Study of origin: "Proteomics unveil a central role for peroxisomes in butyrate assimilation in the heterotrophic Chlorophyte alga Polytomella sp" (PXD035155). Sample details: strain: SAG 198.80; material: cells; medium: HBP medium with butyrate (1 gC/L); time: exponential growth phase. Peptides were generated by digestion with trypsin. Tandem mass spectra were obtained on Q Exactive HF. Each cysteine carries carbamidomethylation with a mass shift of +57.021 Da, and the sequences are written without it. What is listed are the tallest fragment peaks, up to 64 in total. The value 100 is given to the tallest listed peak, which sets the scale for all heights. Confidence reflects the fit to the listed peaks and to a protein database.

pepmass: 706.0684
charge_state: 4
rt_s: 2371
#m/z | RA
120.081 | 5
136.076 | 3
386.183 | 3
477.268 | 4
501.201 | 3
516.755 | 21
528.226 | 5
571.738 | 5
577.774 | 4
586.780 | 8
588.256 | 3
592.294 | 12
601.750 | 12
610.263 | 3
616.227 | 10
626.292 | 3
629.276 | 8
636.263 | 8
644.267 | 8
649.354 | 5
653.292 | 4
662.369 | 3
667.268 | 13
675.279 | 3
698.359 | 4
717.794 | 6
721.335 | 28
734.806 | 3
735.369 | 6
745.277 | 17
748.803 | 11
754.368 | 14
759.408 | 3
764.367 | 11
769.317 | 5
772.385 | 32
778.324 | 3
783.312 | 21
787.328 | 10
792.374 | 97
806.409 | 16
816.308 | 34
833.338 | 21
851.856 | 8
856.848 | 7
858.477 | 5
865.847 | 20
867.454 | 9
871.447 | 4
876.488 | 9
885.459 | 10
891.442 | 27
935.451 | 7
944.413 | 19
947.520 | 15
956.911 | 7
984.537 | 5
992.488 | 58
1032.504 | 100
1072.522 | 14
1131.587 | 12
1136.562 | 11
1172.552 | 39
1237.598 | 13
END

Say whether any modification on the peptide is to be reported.
No modifications to list.

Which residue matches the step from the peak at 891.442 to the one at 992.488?
It works out to 101.046, which fits threonine (T) (residue mass 101.048).

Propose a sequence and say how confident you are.
RNDDDEAKEEMYSFVTVAEDQTTK
Certainty: very high

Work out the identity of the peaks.
792.37 (y7), 992.49 (y9), 816.31 (b7), 721.34 (y6), 891.44 (y8), 783.31 (b13-H2O 2+), 865.85 (b14 2+), 944.41 (b8), 745.28 (b6), 667.27 (b11 2+), 592.29 (y5), 601.75 (b10 2+), 748.80 (b12 2+), 616.23 (b5), 644.27 (b16 3+), 856.85 (b14-H2O 2+), 956.91 (b16-H2O 2+), 528.23 (b9-H2O 2+), 120.08 (imm F), 477.27 (y4), 501.20 (b4), 386.18 (b3), 136.08 (imm Y)
Another precursor seems to contribute: QLISSQDIVVPEACSIEVK/3 at m/z 705.70, with 735.37 (y6), 772.39 (b7), 806.41 (y7), 935.45 (y8), 984.54 (b9), 1032.50 (y9)